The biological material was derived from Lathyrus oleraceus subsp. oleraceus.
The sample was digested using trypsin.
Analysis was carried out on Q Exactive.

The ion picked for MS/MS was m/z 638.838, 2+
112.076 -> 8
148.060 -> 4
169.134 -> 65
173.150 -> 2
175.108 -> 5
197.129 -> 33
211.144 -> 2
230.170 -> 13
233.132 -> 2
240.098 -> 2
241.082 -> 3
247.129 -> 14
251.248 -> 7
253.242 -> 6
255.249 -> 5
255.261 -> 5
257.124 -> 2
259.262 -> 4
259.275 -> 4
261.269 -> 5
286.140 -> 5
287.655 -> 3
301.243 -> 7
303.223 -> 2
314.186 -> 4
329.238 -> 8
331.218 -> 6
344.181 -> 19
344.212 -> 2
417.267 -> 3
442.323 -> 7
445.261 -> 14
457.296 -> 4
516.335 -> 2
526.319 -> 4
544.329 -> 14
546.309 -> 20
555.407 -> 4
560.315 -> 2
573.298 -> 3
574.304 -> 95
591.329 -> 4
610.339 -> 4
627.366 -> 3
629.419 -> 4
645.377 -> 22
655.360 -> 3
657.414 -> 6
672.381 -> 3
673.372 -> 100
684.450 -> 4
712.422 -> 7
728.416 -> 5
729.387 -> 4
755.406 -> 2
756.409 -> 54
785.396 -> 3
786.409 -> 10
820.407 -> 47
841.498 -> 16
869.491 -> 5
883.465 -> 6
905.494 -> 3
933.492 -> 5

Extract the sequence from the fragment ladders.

Precursor m/z 638.838, charge 2+, neutral mass 1275.661 Da.

y ions in order from the C-terminus, measured from water plus a proton (19.018):
y1 148.060: +129.042 = E
y2 247.129: +99.069 = V
y3 344.181: +97.052 = P
What is left from the last y ion to MH+: 932.49 = residues left unassigned

The b-ion series, read from the N-terminus, with a start of 1.007 (one proton):
b1 331.218: +330.211 = T with the terminal +229.16
b2 445.261: +114.043 = N
b3 574.304: +129.043 = E
b4 673.372: +99.068 = V
b5 820.407: +147.035 = M(+15.99)
b6 933.492: +113.085 = L/I
The whole peptide (MH+ - H2O) lies 325.17 above the last b ion, matching residues left unassigned

Assigned peptide [+229.1629]-TNEVM[+15.9949]IPVE, theoretical mass 1275.658 Da. Caveat: nothing in these steps tells L from I.

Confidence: firm, 99%
Assigned peaks: 148.06 is y1; 169.13 is int PV-CO; 197.13 is int PV; 211.14 is int IP; 230.17 is intact tag; 247.13 is y2; 303.22 is a1; 331.22 is b1; 344.18 is y3; 417.27 is a2; 445.26 is b2; 546.31 is a3; 574.30 is b3; 645.38 is a4; 655.36 is b4-H2O; 673.37 is b4; 756.41 is b5-CH4SO; 820.41 is b5; 869.49 is b6-CH4SO; 905.49 is a6; 933.49 is b6